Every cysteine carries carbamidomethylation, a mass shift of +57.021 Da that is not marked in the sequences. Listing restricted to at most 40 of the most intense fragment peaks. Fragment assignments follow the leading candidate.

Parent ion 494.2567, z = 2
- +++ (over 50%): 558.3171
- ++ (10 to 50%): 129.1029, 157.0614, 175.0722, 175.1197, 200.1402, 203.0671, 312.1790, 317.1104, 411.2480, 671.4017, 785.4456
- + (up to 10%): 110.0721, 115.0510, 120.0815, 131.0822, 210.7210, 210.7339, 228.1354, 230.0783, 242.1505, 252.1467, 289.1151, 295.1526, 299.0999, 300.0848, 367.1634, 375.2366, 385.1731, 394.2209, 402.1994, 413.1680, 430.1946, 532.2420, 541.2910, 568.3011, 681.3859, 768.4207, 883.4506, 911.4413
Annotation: 110.0721 is Imm-H; 120.0815 is Imm-F; 175.0722 is a(2)+; 175.1197 is y(1)+; 200.1402 is int NL-CO; 203.0671 is b(2)+; 228.1354 is int NL; 230.0783 is int DN; 289.1151 is a(3)+; 295.1526 is y(2)-NH3+; 299.0999 is b(3)-H2O+; 300.0848 is b(3)-NH3+; 312.1790 is y(2)+; 317.1104 is b(3)+; 394.2209 is y(3)-NH3+; 402.1994 is a(4)+; 411.2480 is y(3)+; 413.1680 is b(4)-NH3+; 430.1946 is b(4)+; 541.2910 is y(4)-NH3+; 558.3171 is y(4)+; 671.4017 is y(5)+; 768.4207 is y(6)-NH3+; 785.4456 is y(6)+; 883.4506 is y(7)-NH3+
Sequence: SDNLFVHR (0.99)
Calculated monoisotopic mass: 986.4934 Da
Precursor mass error: +5.5 ppm
Share of listed intensity explained: 81%
Cleavages seen: 6 of 7
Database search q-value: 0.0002
Taxon: Drosophila melanogaster
Measured neutral mass: 986.499 Da

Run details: The sample analysed here came from Drosophila melanogaster. The digestion used trypsin. Fragmentation was done with HCD.